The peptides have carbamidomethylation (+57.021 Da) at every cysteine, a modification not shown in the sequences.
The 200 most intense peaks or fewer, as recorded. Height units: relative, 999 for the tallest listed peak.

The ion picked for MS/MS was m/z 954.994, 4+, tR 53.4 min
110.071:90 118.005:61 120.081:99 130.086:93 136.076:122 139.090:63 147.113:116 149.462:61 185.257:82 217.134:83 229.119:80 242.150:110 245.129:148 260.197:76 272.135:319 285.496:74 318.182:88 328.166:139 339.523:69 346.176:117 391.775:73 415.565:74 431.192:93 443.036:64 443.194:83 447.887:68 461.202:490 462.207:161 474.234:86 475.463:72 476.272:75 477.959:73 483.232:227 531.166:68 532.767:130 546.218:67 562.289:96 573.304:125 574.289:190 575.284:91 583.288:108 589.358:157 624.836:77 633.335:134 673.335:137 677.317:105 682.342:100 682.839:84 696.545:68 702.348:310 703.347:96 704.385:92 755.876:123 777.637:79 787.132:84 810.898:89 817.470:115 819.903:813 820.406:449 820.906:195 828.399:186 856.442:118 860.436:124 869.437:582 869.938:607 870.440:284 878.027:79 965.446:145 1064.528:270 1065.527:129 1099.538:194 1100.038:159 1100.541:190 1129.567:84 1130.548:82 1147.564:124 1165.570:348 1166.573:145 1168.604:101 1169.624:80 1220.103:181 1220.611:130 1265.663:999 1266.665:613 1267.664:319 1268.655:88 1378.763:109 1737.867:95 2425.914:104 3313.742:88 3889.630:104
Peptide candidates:
- RN(deam)NQNSIHVTPTFQVPFTDLQIPSYTLDLSEIK (prob. 85%)
- RNN(deam)QNSIHVTPTFQVPFTDLQIPSYTLDLSEIK (prob. 5%)
- RNNQN(deam)SIHVTPTFQVPFTDLQIPSYTLDLSEIK (prob. 5%)
Modified residues: deamidation on N2; Chemical formula: C171H266N44O55; Share of listed intensity explained: 83%; Bonds covered: 19 of 32; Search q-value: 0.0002; Measured neutral mass: 3815.947 Da
Peaks accounted for for the first candidate: 147.113 is y1, 260.197 is y2, 476.272 is y4, 589.358 is y5, 704.385 is y6, 817.470 is y7, 1168.604 is y10, 1265.663 is y11, 633.335 is y11^2, 1378.763 is y12, 272.135 is b2, 828.399 is b7, 965.446 is b8, 483.232 is b8^2, 1064.528 is b9, 532.767 is b9^2, 1165.570 is b10, 583.288 is b10^2, 682.342 is b12^2, 755.876 is b13^2, 819.903 is b14^2, 1737.867 is b15, 869.437 is b15^2, 1099.538 is b19^2, 1220.103 is b21^2, 130.086 is y1-NH3, 1147.564 is b10-H2O, 574.289 is b10-H2O^2, 673.335 is b12-H2O^2, 810.898 is b14-H2O^2, 860.436 is b15-H2O^2, 217.134 is internal PF-CO, 229.119 is internal DL, 242.150 is internal LQ, 245.129 is internal PF, 328.166 is internal PTF-H2O, 346.176 is internal PTF, 461.202 is internal PFTD, 474.234 is internal PTFQ, 562.289 is internal PSYTL, 573.304 is internal PTFQV, 677.317 is internal PSYTLD, 702.348 is internal PFTDLQ, 110.071 is imm H, 120.081 is imm F, 136.076 is imm Y, 462.207 is internal PFTD 13C, 682.839 is b12^2 13C, 703.347 is internal PFTDLQ 13C, 820.406 is b14^2 13C, 820.906 is b14^2 13C2, 869.938 is b15^2 13C, 870.440 is b15^2 13C2, 1065.527 is b9 13C, 1100.038 is b19^2 13C, 1100.541 is b19^2 13C2, 1166.573 is b10 13C, 1220.611 is b21^2 13C, 1266.665 is y11 13C, 1267.664 is y11 13C2

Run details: The digest was prepared with trypsin. Spectra were acquired on Q Exactive.